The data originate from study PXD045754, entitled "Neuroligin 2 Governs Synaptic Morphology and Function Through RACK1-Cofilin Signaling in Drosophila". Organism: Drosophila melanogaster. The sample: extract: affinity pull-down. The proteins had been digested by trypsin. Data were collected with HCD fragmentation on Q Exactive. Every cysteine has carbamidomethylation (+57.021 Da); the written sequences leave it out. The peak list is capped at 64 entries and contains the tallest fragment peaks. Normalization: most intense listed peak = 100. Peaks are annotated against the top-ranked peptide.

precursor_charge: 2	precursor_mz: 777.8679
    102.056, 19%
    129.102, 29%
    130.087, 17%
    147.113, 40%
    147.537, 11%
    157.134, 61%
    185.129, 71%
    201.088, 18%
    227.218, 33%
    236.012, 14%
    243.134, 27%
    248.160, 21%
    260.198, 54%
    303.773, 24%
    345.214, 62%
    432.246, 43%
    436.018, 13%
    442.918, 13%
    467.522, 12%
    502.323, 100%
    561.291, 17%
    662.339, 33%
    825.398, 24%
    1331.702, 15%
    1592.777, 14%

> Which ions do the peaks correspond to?
147.113 [y1], 248.160 [y2], 345.214 [y3], 432.246 [y4], 561.291 [y5], 662.339 [y6], 825.398 [y7], 185.129 [b2], 129.102 [y1-H2O], 130.087 [y1-NH3], 157.134 [a2], 201.088 [int(AE)], 102.056 [Imm-E]

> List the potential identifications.
LAESSNQYTESPTK
Confidence in the match: confident, 99%